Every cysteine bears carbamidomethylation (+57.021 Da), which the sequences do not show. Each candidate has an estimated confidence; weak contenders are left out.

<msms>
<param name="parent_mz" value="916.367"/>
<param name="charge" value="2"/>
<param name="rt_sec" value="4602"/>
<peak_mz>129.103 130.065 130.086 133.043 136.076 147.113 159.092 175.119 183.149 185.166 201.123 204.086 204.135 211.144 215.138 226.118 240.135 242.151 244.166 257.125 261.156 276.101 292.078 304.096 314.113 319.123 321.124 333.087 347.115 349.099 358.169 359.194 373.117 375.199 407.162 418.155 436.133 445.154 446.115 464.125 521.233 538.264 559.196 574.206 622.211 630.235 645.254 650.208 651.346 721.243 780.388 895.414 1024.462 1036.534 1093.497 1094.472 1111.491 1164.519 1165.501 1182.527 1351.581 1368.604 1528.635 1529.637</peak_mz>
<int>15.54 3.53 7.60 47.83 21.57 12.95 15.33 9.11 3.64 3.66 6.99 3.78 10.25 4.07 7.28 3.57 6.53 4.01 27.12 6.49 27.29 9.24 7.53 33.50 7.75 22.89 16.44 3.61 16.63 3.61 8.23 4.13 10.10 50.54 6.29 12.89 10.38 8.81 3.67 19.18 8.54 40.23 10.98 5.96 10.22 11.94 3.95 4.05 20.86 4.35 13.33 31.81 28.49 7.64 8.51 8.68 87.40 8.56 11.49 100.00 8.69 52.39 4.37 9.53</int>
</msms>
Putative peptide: DGMCWASEDELYNGGK (confidence 99%)
Modified residues: only the fixed ones
Formula: C76H110N20O29S2
Monoisotopic mass: 1830.7189 Da
Matched intensity: 80%
Bonds covered: 13 of 15
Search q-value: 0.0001
Source protein: PPi-type phosphoenolpyruvate carboxykinase lobe 2 domain-containing protein (GL50803_00101278, A8BEQ2)
Order not fixed by the main ion series: D1-M3
Identified fragments:
129.103: y1-H2O
130.086: y1-NH3
133.043: imm C(cam)
136.076: imm Y
147.113: y1
159.092: imm W
204.135: y2
261.156: y3
276.101: a3
292.078: internal-MC
304.096: b3
319.123: internal-CW-CO
347.115: internal-CW
349.099: internal-GMC
358.169: y4-NH3
375.199: y4
418.155: internal-CWA
436.133: a4
446.115: b4-H2O
464.125: b4
521.233: y5-NH3
538.264: y5
622.211: a5
650.208: b5
651.346: y6
721.243: b6
780.388: y7
895.414: y8
1024.462: y9
1094.472: y10-NH3
1111.491: y10
1164.519: y11-H2O
1165.501: y11-NH3
1182.527: y11
1351.581: y12-NH3
1368.604: y12
1528.635: y13

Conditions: Taxonomy: Giardia lamblia ATCC 50803. Sample conditions: material: trophozoite cells; medium: TYI-S-33; strain: WB-C6; genotype: parental, metronidazole sensitive. Protease: trypsin. Mass spectrometer: Q Exactive Plus. Fragmentation method: HCD.